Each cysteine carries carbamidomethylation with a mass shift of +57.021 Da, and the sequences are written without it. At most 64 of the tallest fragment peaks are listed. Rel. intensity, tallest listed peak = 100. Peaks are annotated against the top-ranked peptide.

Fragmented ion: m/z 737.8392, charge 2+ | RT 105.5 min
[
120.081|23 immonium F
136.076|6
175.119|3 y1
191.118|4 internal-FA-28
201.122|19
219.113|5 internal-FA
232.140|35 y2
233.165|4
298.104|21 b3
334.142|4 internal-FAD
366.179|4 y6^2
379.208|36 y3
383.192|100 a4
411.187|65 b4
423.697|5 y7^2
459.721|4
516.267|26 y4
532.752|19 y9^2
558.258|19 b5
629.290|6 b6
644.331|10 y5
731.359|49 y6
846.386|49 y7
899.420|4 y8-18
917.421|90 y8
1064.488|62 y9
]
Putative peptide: (pyro)-QADIFADSQHFGR
Estimated probability: 0.99
Runners-up: -
Modified residues: cyclisation to pyroglutamate on the N-terminus; Molecular formula: C65H91N19O21; Calculated mass: 1473.6637 Da; Error: +0.1 ppm; Matched intensity: 95%; Cleavages seen: 10 of 12; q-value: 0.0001; Protein: Probable methylcrotonoyl-CoA carboxylase beta chain, mitochondrial (mccc-2, P34385); Position in protein: 226-238; Species: Caenorhabditis elegans; Precursor neutral mass: 1473.664 Da; Order not shown by the fragments: Q1-D3

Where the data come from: Taxonomy: Caenorhabditis elegans. Sample details: material: whole animals, neuronal proteins labelled by TurboID; genotype: pkc-1(nj3) loss of function; pan-neuronal TurboID; time: young adult; extract: streptavidin-enriched proteins, total peptides. enzyme=trypsin. Instrument used: Q Exactive HF. Fragmentation used: HCD.